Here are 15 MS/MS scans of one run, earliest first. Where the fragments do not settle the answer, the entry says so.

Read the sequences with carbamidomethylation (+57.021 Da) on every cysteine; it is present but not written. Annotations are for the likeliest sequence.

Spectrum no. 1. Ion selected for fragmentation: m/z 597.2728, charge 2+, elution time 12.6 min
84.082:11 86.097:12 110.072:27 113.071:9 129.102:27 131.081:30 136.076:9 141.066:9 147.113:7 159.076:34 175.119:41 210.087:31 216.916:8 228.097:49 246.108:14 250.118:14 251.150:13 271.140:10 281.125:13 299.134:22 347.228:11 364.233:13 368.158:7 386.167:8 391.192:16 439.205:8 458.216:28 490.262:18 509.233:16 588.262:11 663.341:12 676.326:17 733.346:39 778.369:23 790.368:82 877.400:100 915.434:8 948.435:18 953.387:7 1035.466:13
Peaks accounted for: 175.12 = y(1) +R; 391.19 = y(3) +TD; 490.26 = y(4) +V; 676.33 = y(6) +GE; 733.35 = y(7) +G; 790.37 = y(8) +G; 877.40 = y(9) +S; 439.21 = y(9) 2+; 948.44 = y(10) +A; 1035.47 = y(11) +S; 159.08 = b(2) +GT; 246.11 = b(3) +S; 509.23 = y(11)-H2O 2+; 141.07 = b(2)-H2O; 228.10 = b(3)-H2O; 299.13 = b(4)-H2O; 386.17 = b(5)-H2O; 131.08 = a(2); 588.26 = parent-H2O 2+
Likeliest peptide: GTSASGGGEVTDR (0.99)

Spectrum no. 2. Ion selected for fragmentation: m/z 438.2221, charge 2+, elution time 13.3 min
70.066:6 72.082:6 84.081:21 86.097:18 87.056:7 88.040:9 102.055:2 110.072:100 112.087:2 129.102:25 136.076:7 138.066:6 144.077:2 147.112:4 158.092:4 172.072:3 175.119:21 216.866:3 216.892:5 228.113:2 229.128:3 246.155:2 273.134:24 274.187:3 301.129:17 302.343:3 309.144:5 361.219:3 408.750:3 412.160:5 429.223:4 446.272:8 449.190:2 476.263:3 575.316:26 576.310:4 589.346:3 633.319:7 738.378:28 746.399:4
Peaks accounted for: 175.12 = y(1) +R; 246.16 = y(2) +A; 446.27 = y(4) +SI; 575.32 = y(5) +E; 738.38 = y(6) +Y; 301.13 = b(2) +HY; 158.09 = y(1)-NH3; 229.13 = y(2)-NH3; 412.16 = b(3)-H2O; 273.13 = a(2); 86.10 = Imm-L/I; 102.06 = Imm-E; 110.07 = Imm-H; 112.09 = Imm-R-NH3; 136.08 = Imm-Y
Likeliest peptide: HYESIAR (0.99)

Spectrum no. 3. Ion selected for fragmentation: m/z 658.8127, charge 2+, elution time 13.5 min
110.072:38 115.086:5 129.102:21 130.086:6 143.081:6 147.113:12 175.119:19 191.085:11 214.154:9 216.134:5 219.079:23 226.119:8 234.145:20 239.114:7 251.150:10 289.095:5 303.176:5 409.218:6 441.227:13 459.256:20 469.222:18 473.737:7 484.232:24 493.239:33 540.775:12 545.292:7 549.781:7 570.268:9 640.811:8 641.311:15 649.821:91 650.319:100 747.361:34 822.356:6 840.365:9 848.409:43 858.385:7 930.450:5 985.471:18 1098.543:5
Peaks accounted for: 147.11 = y(1) +K; 234.15 = y(2) +S; 459.26 = y(4) +PQ; 747.36 = y(8); 848.41 = y(9) +T; 985.47 = y(10) +H; 493.24 = y(10) 2+; 1098.54 = y(11) +L; 549.78 = y(11) 2+; 219.08 = b(2) +SM; 469.22 = b(4) +LH; 570.27 = b(5) +T; 858.39 = b(9); 129.10 = y(1)-H2O; 130.09 = y(1)-NH3; 216.13 = y(2)-H2O; 484.23 = y(10)-H2O 2+; 540.78 = y(11)-H2O 2+; 840.37 = b(9)-H2O; 191.09 = a(2); 441.23 = a(4); 226.12 = int(PQ); 239.11 = int(HT); 251.15 = int(LH); 409.22 = int(LHTG); 110.07 = Imm-H
Likeliest peptide: SMLHTGGSSPQSK (0.90)

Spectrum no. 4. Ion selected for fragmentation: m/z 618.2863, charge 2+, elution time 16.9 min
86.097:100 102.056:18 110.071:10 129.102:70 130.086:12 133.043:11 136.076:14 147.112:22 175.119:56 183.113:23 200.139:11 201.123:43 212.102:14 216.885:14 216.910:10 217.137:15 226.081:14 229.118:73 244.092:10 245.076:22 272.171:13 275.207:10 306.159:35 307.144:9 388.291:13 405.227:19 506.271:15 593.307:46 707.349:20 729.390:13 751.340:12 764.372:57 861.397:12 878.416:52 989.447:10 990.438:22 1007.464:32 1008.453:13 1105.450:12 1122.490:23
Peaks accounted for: 175.12 = y(1) +R; 306.16 = y(2) +M; 405.23 = y(3) +V; 506.27 = y(4) +T; 593.31 = y(5) +S; 707.35 = y(6) +N; 764.37 = y(7) +G; 878.42 = y(8) +N; 1007.46 = y(9) +E; 1122.49 = y(10) +D; 229.12 = b(2) +LD; 861.40 = y(8)-NH3; 989.45 = y(9)-H2O; 990.44 = y(9)-NH3; 1105.45 = y(10)-NH3; 201.12 = a(2); 226.08 = int(EN-H2O); 244.09 = int(EN); 245.08 = int(DE); 86.10 = Imm-L/I; 102.06 = Imm-E
Likeliest peptide: LDENGNSTVMR (0.99)

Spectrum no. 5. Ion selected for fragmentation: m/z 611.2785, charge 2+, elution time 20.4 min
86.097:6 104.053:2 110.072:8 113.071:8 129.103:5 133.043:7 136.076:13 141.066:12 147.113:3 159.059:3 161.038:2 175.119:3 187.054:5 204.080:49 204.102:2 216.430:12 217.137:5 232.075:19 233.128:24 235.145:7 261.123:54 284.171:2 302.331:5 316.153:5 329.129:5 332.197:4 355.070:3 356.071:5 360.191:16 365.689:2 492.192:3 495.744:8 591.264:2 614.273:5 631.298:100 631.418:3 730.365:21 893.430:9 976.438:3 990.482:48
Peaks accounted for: 175.12 = y(1) +R; 631.30 = y(5); 316.15 = y(5) 2+; 730.37 = y(6) +V; 365.69 = y(6) 2+; 893.43 = y(7) +Y; 990.48 = y(8) +P; 495.74 = y(8) 2+; 232.08 = b(2) +CA; 329.13 = b(3) +P; 492.19 = b(4) +Y; 591.26 = b(5) +V; 614.27 = y(5)-NH3; 133.04 = a(1); 204.08 = a(2); 233.13 = int(PY-CO); 261.12 = int(PY); 360.19 = int(PYV); 136.08 = Imm-Y
Likeliest peptide: CAPYVPAQCR (0.99)
Protein: Heat repeat family protein / Ser/Thr phosphatase 2A/ 65kDa reg sub A (QR46_4355, A0A132NNK2) | Species: Giardia duodenalis

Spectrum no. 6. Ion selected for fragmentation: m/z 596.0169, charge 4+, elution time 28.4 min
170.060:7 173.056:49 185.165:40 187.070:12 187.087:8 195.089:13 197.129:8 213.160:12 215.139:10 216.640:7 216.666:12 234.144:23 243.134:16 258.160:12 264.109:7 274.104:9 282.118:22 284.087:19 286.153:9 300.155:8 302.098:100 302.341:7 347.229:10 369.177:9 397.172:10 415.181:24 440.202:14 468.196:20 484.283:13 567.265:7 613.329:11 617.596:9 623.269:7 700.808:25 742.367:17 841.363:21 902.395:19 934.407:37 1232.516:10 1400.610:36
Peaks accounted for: 234.14 = y(2) +SK; 347.23 = y(3) +L; 484.28 = y(4) +H; 613.33 = y(5) +E; 742.37 = y(6) +E; 902.40 = y(7) +C; 1232.52 = y(10) +SNE; 1400.61 = y(12) +PA; 700.81 = y(12) 2+; 841.36 = y(15) 2+ +SGH; 934.41 = y(16) 2+ +W; 623.27 = y(16) 3+; 173.06 = b(2) +DG; 302.10 = b(3) +E; 415.18 = b(4) +L; 284.09 = b(3)-H2O; 397.17 = b(4)-H2O; 274.10 = a(3); 185.17 = int(LV-CO); 187.07 = int(GE); 195.09 = int(GH); 213.16 = int(LV); 215.14 = int(EL-CO); 243.13 = int(EL); 258.16 = int(VW-CO); 264.11 = int(SGH-H2O); 282.12 = int(SGH); 286.15 = int(VW); 300.16 = int(GEL); 468.20 = int(WSGH)
Likeliest peptide: DGELVWSGHPASNECEEHLSK (0.99)

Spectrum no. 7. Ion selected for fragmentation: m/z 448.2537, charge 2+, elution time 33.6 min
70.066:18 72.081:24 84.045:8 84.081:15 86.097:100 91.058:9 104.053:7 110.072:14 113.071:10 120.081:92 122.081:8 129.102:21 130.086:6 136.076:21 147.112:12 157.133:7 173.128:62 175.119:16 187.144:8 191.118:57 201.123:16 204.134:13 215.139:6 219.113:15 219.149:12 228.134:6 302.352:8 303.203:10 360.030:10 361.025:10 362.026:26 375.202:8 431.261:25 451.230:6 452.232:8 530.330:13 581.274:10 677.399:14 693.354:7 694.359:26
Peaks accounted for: 147.11 = y(1) +K; 204.13 = y(2) +G; 303.20 = y(3) +V; 431.26 = y(5) +GA; 530.33 = y(6) +V; 677.40 = y(7) +F; 219.11 = b(2) +AF; 129.10 = y(1)-H2O; 130.09 = y(1)-NH3; 191.12 = a(2); 228.13 = int(VGA); 375.20 = int(FVGA); 451.23 = int(FFVG); 72.08 = Imm-V; 84.08 = Imm-K-NH3; 120.08 = Imm-F
Likeliest peptide: AFFVGAVGK (0.99)

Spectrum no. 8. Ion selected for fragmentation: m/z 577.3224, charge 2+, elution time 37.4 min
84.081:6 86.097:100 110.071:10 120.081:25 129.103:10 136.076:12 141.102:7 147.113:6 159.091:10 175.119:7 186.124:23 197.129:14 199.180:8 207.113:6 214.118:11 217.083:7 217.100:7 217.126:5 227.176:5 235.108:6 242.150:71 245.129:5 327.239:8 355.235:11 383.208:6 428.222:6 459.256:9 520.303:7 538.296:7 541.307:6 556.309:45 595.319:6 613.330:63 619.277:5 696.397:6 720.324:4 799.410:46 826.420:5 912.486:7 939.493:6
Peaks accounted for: 147.11 = y(1) +K; 459.26 = y(5); 556.31 = y(6) +P; 613.33 = y(7) +G; 799.41 = y(8) +W; 912.49 = y(9) +L; 242.15 = b(3) +GAL; 355.24 = b(4) +L; 541.31 = b(5) +W; 129.10 = y(1)-H2O; 186.12 = y(2)-H2O; 538.30 = y(6)-H2O; 595.32 = y(7)-H2O; 327.24 = a(4); 199.18 = int(LL-CO); 227.18 = int(LL); 84.08 = Imm-K-NH3; 86.10 = Imm-L/I; 159.09 = Imm-W
Likeliest peptide: GALLWGPPGTGK (0.99)

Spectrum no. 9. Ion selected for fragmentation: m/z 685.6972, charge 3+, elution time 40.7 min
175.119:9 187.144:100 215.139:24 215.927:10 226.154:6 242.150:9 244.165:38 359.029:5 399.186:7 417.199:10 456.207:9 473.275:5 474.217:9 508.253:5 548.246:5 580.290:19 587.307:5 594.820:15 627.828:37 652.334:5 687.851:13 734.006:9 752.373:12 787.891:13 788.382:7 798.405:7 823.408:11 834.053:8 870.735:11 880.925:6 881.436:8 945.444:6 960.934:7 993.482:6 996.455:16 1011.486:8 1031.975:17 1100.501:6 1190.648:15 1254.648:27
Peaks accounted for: 244.17 = y(2) +PK; 798.41 = y(8); 945.44 = y(9) +M(ox); 1254.65 = y(12) +PLV; 627.83 = y(12) 2+; 215.14 = b(2) +TI; 417.20 = b(4) +SD; 226.15 = y(2)-H2O; 587.31 = y(6)-NH3; 1190.65 = y(12)-CH4SO; 399.19 = b(4)-H2O; 187.14 = a(2)
Likeliest peptide: TISDLTGIPLVM(ox)HGSSSVPK (0.90)
Protein: fructose-bisphosphate aldolase (QR46_0069, A0A132P0R7) | Species: Giardia duodenalis

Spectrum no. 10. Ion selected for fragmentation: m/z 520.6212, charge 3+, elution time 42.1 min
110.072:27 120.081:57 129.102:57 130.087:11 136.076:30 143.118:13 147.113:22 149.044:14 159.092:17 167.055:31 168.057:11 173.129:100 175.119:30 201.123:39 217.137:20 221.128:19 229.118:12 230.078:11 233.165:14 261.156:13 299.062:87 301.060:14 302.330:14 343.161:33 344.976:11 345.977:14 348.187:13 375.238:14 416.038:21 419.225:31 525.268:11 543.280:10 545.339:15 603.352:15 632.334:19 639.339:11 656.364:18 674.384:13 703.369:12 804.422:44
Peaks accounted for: 147.11 = y(1) +K; 261.16 = y(2) +N; 348.19 = y(3) +S; 419.23 = y(4) +A; 632.33 = y(6) +NV; 703.37 = y(7) +A; 804.42 = y(8) +T; 201.12 = b(2) +SI; 543.28 = b(5) +IDN; 656.36 = b(6) +L; 129.10 = y(1)-H2O; 130.09 = y(1)-NH3; 525.27 = b(5)-H2O; 639.34 = b(6)-NH3; 173.13 = a(2); 343.16 = int(IDN)
Likeliest peptide: SIIDNLVTANVASNK picked at isotope +1 (0.90)

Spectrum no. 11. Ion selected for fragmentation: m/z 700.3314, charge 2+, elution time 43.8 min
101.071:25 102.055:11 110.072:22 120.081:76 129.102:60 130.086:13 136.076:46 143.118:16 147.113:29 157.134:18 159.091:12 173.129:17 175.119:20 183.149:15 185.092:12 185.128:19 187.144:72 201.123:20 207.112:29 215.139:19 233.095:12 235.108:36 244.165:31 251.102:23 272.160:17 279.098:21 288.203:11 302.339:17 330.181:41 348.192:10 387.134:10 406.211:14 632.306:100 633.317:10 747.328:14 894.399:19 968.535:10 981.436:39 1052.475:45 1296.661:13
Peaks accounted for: 147.11 = y(1) +K; 406.21 = y(3) +CV; 632.31 = y(5) +PE; 747.33 = y(6) +D; 894.40 = y(7) +F; 981.44 = y(8) +S; 1052.48 = y(9) +A; 235.11 = b(2) +FS; 348.19 = b(3) +I; 129.10 = y(1)-H2O; 130.09 = y(1)-NH3; 330.18 = b(3)-H2O; 207.11 = a(2); 157.13 = int(IA-CO); 173.13 = int(SI-CO); 185.13 = int(IA); 201.12 = int(SI); 272.16 = int(SIA); 387.13 = int(PEC); 102.06 = Imm-E; 120.08 = Imm-F
Likeliest peptide: FSIASFDPECVK (0.99)

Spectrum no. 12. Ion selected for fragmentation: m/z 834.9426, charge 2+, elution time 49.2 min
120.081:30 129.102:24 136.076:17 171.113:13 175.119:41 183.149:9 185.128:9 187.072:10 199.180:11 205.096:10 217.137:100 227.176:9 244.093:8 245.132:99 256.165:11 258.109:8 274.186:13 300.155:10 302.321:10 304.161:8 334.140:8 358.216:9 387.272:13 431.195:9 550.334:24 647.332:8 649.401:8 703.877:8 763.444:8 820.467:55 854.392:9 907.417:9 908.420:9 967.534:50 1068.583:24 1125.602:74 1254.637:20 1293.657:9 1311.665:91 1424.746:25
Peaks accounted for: 175.12 = y(1) +R; 274.19 = y(2) +V; 387.27 = y(3) +L; 550.33 = y(4) +Y; 649.40 = y(5) +V; 763.44 = y(6) +N; 820.47 = y(7) +G; 967.53 = y(8) +F; 1068.58 = y(9) +T; 1125.60 = y(10) +G; 1254.64 = y(11) +E; 1311.67 = y(12) +G; 1424.75 = y(13) +I; 245.13 = b(2) +ML; 358.22 = b(3) +I; 1293.66 = y(12)-H2O; 647.33 = y(12)-H2O 2+; 703.88 = y(13)-H2O 2+; 217.14 = a(2); 171.11 = int(IG); 187.07 = int(GE); 199.18 = int(LI-CO); 205.10 = int(FG); 227.18 = int(LI); 244.09 = int(GEG); 300.16 = int(IGE); 120.08 = Imm-F; 136.08 = Imm-Y
Likeliest peptide: MLIGEGTFGNVYLVR (0.99)

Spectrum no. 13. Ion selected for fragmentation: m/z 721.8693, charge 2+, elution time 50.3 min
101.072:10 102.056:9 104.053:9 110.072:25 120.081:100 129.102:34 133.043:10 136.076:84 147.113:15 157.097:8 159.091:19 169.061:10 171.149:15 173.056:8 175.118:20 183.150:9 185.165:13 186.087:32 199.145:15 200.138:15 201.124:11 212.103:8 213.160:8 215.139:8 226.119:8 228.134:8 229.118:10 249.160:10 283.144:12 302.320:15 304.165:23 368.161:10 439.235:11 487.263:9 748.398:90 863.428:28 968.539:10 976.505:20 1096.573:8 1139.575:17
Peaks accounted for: 175.12 = y(1) +R; 748.40 = y(6); 863.43 = y(7) +D; 157.10 = b(2) +VG; 304.17 = b(3) +F; 976.51 = b(9); 1139.58 = b(10) +Y; 129.10 = a(2); 201.12 = int(LD-CO); 229.12 = int(LD); 368.16 = int(GFY); 102.06 = Imm-E; 120.08 = Imm-F; 136.08 = Imm-Y
Likeliest peptide: VGFYLDPLAYER (0.99)

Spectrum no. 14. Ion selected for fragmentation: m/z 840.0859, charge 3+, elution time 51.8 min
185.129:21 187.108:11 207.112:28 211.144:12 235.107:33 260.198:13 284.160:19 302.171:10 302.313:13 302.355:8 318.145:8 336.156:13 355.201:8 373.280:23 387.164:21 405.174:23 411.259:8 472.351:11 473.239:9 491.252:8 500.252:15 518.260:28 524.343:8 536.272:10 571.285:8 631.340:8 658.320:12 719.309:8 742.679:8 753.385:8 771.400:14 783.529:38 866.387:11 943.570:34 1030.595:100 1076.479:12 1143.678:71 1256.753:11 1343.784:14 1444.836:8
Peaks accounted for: 719.31 = y(6); 1076.48 = y(9) +DEL; 185.13 = b(2) +AL
Likeliest peptide: ALVDTTTKLEEQIDELAEENEK (0.60); alternatively other (0.40)
Likely co-fragmented peptide: AYTSLLSCPTLVIIK/2 at m/z 839.98, with 235.11 = b(2); 260.20 = y(2); 336.16 = b(3); 373.28 = y(3); 472.35 = y(4); 536.27 = b(5); 783.53 = y(7); 943.57 = y(8); 1030.60 = y(9); 1143.68 = y(10); 1444.84 = y(13)

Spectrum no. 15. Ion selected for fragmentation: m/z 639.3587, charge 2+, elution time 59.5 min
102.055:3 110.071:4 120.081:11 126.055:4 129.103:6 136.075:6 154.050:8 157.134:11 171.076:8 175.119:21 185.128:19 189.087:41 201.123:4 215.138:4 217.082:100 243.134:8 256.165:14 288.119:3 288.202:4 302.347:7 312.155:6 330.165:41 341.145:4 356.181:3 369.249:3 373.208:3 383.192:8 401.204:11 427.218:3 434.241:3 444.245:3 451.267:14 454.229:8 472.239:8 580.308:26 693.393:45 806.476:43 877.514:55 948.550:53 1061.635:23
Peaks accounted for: 175.12 = y(1) +R; 288.20 = y(2) +L; 451.27 = y(3) +Y; 580.31 = y(4) +E; 693.39 = y(5) +L; 806.48 = y(6) +L; 877.51 = y(7) +A; 948.55 = y(8) +A; 1061.64 = y(9) +L; 217.08 = b(2) +SE; 330.17 = b(3) +L; 401.20 = b(4) +A; 472.24 = b(5) +A; 434.24 = y(3)-NH3; 312.16 = b(3)-H2O; 383.19 = b(4)-H2O; 454.23 = b(5)-H2O; 189.09 = a(2); 373.21 = a(4); 444.25 = a(5); 157.13 = int(LA-CO); 185.13 = int(LA); 215.14 = int(EL-CO); 243.13 = int(EL); 256.17 = int(LAA); 369.25 = int(LAAL); 102.06 = Imm-E; 136.08 = Imm-Y
Likeliest peptide: SELAALLEYLR (0.99)

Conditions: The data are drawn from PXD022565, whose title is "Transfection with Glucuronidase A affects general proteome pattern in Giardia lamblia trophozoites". Sampled organism(s): Giardia duodenalis assemblage B. The sample: strain: WBC6; material: trophozoites; genotype: wild type (untransfected); medium: modified TYI-S-33. Peptides were produced with trypsin as the protease. Mass spectrometer Q Exactive HF, fragmentation HCD.